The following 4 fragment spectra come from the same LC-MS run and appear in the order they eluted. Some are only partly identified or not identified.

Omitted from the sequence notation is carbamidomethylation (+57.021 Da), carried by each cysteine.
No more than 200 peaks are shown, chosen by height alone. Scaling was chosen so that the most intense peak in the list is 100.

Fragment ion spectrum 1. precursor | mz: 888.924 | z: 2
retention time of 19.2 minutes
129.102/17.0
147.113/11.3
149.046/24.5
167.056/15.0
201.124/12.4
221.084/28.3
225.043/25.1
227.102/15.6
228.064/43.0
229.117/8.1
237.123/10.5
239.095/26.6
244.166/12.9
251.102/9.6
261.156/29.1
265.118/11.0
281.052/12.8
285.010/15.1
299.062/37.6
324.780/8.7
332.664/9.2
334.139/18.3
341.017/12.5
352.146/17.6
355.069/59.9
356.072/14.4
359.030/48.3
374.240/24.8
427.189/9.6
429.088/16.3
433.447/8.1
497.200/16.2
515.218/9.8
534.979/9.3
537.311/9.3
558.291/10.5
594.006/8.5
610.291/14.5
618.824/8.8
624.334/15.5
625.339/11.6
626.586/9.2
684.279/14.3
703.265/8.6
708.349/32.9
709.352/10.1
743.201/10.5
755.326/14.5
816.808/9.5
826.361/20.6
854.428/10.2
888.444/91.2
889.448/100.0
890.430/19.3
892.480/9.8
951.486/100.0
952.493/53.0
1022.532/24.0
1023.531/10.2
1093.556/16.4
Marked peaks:
y1	147.113
y2	244.166
y6	558.291
y10	854.428
y11	951.486
y12	1022.532
y13	1093.556
b4	427.189
b6	684.279
b7	755.326
b8	826.361
y1-18	129.102
y11 iso1	952.493
y12 iso1	1023.531
Peptide call: APEQ[Deamidated]EQAAPGPAAGGEAPK
Conf.: likely
Could also be: APEQEQ[Deamidated]AAPGPAAGGEAPK [unlikely]
Localization is not certain.
Organism: Homo sapiens

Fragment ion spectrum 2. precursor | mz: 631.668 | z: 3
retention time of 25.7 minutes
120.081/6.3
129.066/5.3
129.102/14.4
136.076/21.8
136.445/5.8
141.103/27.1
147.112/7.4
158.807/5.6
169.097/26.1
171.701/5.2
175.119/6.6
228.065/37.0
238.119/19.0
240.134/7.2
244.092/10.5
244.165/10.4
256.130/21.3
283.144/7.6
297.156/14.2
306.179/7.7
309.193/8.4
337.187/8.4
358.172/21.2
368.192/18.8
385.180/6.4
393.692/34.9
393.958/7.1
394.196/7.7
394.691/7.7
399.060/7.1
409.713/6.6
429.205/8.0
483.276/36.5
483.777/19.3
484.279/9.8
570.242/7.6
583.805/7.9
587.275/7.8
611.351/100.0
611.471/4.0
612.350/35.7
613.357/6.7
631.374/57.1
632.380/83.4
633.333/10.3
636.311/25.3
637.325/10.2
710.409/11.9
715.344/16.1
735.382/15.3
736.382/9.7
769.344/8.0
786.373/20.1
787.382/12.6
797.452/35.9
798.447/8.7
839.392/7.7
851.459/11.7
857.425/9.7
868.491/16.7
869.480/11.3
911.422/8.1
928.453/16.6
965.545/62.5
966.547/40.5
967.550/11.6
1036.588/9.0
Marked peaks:
y1	147.112
y2	244.165
y6	611.351
y6^2+	306.179
y7	710.409
y8	797.452
y9	868.491
y10	965.545
y10^2+	483.276
y11	1036.588
b2	244.092
b5	587.275
b6	715.344
b6^2+	358.172
b7	786.373
b7^2+	393.692
b8	857.425
b8^2+	429.205
b9	928.453
y1-18	129.102
y9-17	851.459
b5-17	570.242
b7-17	769.344
b7-17^2+	385.180
b8-18	839.392
b9-17	911.422
internal AP-28	141.103
internal AP	169.097
internal PAS-18	238.119
internal AAP	240.134
internal PAS	256.130
internal PAQ	297.156
internal PAQA	368.192
b7^2+ iso1	394.196
y10^2+ iso1	483.777
y10^2+ iso2	484.279
y6 iso1	612.350
y6 iso2	613.357
b7 iso1	787.382
y10 iso1	966.547
y10 iso2	967.550
Peptide call: DQTK[Carbamyl]AQAAAPASVPAQAPK
Conf.: possible
Could also be: none close

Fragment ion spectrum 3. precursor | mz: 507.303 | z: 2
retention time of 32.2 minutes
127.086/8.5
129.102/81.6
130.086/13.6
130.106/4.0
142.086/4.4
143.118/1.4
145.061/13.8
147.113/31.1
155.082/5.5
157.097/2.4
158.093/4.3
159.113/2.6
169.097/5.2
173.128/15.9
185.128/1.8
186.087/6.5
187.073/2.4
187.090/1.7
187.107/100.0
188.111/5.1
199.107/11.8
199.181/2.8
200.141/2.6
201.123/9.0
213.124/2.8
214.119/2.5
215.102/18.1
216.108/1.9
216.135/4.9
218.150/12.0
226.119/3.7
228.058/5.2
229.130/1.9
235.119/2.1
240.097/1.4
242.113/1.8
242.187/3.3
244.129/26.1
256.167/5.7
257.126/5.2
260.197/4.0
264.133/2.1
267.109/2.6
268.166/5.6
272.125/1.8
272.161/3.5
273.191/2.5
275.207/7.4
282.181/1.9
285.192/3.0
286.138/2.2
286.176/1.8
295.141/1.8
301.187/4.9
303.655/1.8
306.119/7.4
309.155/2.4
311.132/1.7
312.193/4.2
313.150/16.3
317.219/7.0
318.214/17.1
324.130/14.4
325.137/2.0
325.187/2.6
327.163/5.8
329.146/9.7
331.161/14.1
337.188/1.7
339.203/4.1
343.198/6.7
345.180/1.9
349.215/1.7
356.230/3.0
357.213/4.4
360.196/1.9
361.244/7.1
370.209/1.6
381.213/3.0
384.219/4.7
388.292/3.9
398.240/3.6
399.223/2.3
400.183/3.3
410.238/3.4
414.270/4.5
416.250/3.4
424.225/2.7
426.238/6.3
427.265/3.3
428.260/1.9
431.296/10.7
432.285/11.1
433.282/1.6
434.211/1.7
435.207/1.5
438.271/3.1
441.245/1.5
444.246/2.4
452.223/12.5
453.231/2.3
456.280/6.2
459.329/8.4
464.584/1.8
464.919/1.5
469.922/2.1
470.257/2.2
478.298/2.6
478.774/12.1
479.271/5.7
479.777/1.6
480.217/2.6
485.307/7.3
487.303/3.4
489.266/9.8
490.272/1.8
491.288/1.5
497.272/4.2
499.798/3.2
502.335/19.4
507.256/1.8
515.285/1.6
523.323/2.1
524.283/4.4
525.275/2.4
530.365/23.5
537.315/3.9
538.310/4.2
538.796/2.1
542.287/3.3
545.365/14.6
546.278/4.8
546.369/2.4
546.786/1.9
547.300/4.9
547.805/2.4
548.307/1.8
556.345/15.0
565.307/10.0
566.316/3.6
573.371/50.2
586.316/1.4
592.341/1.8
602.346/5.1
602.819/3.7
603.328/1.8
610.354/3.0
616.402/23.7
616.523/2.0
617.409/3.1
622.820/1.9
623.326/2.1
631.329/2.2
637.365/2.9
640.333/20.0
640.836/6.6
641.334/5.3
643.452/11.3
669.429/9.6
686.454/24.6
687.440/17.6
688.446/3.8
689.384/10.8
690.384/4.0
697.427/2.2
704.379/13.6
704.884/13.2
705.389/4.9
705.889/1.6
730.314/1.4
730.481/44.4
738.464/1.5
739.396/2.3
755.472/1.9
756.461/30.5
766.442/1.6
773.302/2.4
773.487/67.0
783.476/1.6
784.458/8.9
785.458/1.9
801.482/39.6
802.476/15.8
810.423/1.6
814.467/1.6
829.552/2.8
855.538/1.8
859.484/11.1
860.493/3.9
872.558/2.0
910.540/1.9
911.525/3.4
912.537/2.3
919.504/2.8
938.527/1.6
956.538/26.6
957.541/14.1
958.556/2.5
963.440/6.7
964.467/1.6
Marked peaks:
y1	147.113
y2	275.207
y3	388.292
y6	687.440
b2	155.082
b3	226.119
b4	327.163
b5	426.238
b6	497.272
b8	739.396
y1-18	129.102
y1-17	130.086
y5-17^2+	286.176
y6-18	669.429
b4-18	309.155
a2	127.086
a5	398.240
y1-18 iso1	130.106
y6 iso1	688.446
Peptide call: PGATVAEIKK
Conf.: probable
Could also be: none close
Organism: Homo sapiens

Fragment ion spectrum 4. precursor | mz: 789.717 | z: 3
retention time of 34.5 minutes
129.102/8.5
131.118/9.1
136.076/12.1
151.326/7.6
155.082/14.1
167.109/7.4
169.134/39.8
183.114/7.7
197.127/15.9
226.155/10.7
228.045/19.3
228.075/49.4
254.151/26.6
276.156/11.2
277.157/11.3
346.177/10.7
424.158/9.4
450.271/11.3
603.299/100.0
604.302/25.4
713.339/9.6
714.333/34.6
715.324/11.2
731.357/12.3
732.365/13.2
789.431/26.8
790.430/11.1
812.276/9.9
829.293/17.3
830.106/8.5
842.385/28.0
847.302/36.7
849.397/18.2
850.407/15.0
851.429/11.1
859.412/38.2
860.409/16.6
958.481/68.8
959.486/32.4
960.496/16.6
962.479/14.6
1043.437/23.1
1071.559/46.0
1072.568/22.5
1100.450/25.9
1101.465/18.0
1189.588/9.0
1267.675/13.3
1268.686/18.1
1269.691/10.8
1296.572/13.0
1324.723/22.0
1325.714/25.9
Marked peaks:
y2	276.156
y5	603.299
y6	731.357
y7	859.412
y8	958.481
y9	1071.559
y11	1267.675
y12	1324.723
y20^3+	732.365
b8	847.302
b10	1043.437
b11	1100.450
b13	1296.572
y1-18	129.102
y6-18	713.339
y6-17	714.333
y7-17	842.385
b8-18	829.293
internal GP	155.082
internal PV-28	169.134
internal PV	197.127
internal PVG	254.151
internal PVGPV	450.271
y5 iso1	604.302
y7 iso1	860.409
y8 iso1	959.486
y8 iso2	960.496
y9 iso1	1072.568
y11 iso1	1268.686
y11 iso2	1269.691
Peptide call: GN[Deamidated]DQESSQPVGPVIVQQPTEEK
Conf.: likely
Could also be: GNDQESSQ[Deamidated]PVGPVIVQQPTEEK [unlikely]; GNDQ[Deamidated]ESSQPVGPVIVQQPTEEK [unlikely]
Localization is not certain.
Organism: Homo sapiens

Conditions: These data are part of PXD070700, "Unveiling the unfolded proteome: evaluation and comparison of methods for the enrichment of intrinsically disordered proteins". The sample was sourced from Homo sapiens. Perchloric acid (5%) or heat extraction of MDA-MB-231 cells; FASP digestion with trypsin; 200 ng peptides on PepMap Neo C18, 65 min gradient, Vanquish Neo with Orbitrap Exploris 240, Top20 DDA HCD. Experimental condition: strain: MDA-MB-231; material: cells; health: breast adenocarcinoma; medium: DMEM with 10% fetal bovine serum; extract: perchloric acid extraction (5%). The proteins had been digested by trypsin. Note that the data were acquired on Orbitrap Exploris 240 with HCD fragmentation.